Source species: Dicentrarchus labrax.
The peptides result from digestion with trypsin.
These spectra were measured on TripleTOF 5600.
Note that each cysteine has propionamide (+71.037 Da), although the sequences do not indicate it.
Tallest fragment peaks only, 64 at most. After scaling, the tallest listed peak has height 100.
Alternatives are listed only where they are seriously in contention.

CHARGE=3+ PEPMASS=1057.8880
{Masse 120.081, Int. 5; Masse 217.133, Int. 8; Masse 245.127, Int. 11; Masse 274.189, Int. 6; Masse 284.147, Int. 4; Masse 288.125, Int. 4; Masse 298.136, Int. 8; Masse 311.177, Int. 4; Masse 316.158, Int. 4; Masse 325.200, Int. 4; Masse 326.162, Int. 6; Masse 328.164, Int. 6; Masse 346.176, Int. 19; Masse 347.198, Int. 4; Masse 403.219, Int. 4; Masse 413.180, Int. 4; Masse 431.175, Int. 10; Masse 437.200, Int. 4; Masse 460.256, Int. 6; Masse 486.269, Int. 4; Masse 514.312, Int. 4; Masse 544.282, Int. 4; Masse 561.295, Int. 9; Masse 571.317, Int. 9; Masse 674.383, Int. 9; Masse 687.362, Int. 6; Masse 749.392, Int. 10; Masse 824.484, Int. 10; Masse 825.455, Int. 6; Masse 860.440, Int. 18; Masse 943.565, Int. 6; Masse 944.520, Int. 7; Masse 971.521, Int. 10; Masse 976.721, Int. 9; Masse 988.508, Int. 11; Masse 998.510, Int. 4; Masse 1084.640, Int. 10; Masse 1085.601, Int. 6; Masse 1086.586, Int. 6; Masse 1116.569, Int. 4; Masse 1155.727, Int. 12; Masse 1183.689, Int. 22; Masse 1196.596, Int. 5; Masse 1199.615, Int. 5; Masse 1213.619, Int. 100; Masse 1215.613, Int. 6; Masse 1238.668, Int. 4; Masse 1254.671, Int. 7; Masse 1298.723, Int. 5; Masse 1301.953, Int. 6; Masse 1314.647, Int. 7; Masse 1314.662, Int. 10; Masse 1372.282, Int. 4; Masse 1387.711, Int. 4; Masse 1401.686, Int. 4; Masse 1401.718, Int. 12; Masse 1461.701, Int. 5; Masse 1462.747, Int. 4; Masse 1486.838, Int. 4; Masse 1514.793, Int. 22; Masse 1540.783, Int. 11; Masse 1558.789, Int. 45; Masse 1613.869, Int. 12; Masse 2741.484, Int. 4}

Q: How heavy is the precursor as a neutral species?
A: 3170.642 Da, the result of (m/z minus 1.00728) times 3.

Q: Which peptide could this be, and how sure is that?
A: DTVDPLFRPVNFLVPFTPQQGEITGEVR
Confidence in the match: 0.99
Not ruled out: n/a

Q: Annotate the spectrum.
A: imm(F) at 120.08; internal-PF-CO at 217.13; internal-PF at 245.13; y2 at 274.19; b3-H2O at 298.14; internal-PFT-H2O at 328.16; internal-PFT at 346.18; b4 at 431.18; y4 at 460.26; internal-PLFR at 514.31; y5-NH3 at 544.28; y5 at 561.30; y6 at 674.38; b13-NH3^2 at 749.39; y8 at 860.44; b17-NH3^2 at 971.52; y9 at 988.51; y10 at 1116.57; y11-NH3 at 1196.60; y11 at 1213.62; b11 at 1254.67; y12 at 1314.66; b12 at 1401.72; b13 at 1514.79; y14-H2O at 1540.78; y14 at 1558.79; b14 at 1613.87; y24 at 2741.48

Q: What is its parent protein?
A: Calponin-homology (CH) domain-containing protein (LOC127353275, A0A8C4I7K5), residues 1777 to 1804.

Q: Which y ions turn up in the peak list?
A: y2, y4, y5, y6, y8, y9, y10, y11, y12, y14 and y24.

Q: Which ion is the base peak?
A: m/z 1213.619 is due to y11, that is, the last 11 residues (PQQGEITGEVR), charge 1+.